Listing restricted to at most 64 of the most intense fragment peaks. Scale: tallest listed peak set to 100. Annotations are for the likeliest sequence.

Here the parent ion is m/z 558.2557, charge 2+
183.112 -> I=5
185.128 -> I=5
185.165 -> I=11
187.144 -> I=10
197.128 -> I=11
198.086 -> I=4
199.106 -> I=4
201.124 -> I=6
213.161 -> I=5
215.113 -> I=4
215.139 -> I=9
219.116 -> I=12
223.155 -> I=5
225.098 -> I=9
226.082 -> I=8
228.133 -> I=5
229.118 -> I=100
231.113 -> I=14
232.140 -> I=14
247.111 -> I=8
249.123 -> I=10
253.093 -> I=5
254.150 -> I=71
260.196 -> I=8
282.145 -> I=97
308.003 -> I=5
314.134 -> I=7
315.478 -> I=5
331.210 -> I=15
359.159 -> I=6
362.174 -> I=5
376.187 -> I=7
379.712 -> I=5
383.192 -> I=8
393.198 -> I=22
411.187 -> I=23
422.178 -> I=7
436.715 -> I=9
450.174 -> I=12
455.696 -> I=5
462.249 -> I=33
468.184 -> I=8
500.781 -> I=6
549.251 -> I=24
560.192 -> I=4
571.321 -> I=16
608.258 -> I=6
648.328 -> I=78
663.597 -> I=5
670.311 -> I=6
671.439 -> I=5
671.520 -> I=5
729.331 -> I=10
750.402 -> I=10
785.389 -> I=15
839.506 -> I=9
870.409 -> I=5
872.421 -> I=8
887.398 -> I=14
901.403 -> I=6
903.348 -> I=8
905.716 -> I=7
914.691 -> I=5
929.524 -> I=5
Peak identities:
| m/z | ion |
|---|---|
| 648.328 | y(5) |
| 462.249 | y(4) |
| 549.251 | prec-H2O 2+ |
| 393.198 | y(6) 2+ |
| 785.389 | y(6) |
| 331.210 | y(3) |
| 232.140 | y(2) |
| 450.174 | b(4)-H2O |
| 436.715 | y(7) 2+ |
| 468.184 | b(4) |
| 872.421 | y(7) |
| 226.082 | b(2)-H2O |
| 215.113 | y(2)-NH3 |
Best hit: ENSHWMVGR, 0.99
Modified residues: none
Monoisotopic mass: 1114.4978 Da
Cleavages seen: 6 of 8
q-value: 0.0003
Species: Chlorobaculum tepidum
Order not fixed by the main ion series: E1-N2, G8-R9

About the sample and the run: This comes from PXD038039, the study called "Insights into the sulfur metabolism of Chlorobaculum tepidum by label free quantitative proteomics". The sample derives from Chlorobaculum tepidum TLS. Sample details: material: whole cell lysate; time: 40 hours post incubation. The proteins had been digested by trypsin. Fragmentation mode: HCD.